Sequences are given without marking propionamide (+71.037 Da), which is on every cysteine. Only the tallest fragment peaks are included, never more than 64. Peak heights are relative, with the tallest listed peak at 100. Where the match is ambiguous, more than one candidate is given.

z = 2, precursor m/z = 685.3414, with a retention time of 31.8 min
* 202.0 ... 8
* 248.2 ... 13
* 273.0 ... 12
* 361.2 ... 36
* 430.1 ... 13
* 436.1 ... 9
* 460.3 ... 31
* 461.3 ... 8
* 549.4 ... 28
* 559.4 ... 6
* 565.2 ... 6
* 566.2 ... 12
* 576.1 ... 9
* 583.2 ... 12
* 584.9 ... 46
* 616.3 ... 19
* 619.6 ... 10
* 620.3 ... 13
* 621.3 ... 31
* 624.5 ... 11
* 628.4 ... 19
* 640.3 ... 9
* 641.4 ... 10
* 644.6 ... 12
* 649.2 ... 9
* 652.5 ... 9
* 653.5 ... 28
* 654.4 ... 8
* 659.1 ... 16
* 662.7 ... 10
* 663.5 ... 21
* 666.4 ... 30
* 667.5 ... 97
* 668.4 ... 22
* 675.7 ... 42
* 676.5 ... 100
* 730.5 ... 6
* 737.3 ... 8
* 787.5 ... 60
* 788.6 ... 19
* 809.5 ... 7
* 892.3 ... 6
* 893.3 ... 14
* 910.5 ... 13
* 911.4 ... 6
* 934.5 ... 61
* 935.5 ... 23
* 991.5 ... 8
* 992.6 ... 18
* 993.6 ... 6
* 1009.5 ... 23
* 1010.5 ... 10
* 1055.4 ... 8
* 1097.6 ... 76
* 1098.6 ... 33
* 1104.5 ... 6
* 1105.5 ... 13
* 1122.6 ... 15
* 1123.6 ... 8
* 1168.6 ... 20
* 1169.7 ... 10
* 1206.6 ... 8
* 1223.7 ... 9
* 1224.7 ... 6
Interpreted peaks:
y2: 248.2
y3: 361.2
y4: 460.3
y5: 559.4
y6: 616.3
y7: 730.5
y8: 787.5
y9: 934.5
y10: 1097.6
y10++: 549.4
y11: 1168.6
y11++: 584.9
y12++: 628.4
b2: 202.0
b3: 273.0
b4: 436.1
b5: 583.2
b6: 640.3
b9: 910.5
b10: 1009.5
b11: 1122.6
b12: 1223.7
b5-H2O: 565.2
b5-NH3: 566.2
b7-NH3: 737.3
b9-H2O: 892.3
b9-NH3: 893.3
b10-H2O: 991.5
b11-H2O: 1104.5
b11-NH3: 1105.5
b12-NH3: 1206.6
parent-H2O++: 676.5
y4 isotope: 461.3
y8 isotope: 788.6
b9 isotope: 911.4
y9 isotope: 935.5
b10 isotope: 1010.5
y10 isotope: 1098.6
b11 isotope: 1123.6
y11 isotope: 1169.7
b12 isotope: 1224.7
Likeliest peptide: NSAYM[Oxidation]GNGVVLTK (prob. 99%)
PTMs: oxidation on M5 | Calculated mass: 1368.6708 Da | Error: -1.8 ppm | Explained intensity: 66% | Backbone bonds with an ion: 12 of 12

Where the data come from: The origin of the sample is Clostridioides difficile 630. Digested with trypsin. The measurements used LTQ Orbitrap Velos as the mass spectrometer and CID for fragmentation. Low-resolution MS/MS; allow 0.5 m/z on fragment masses.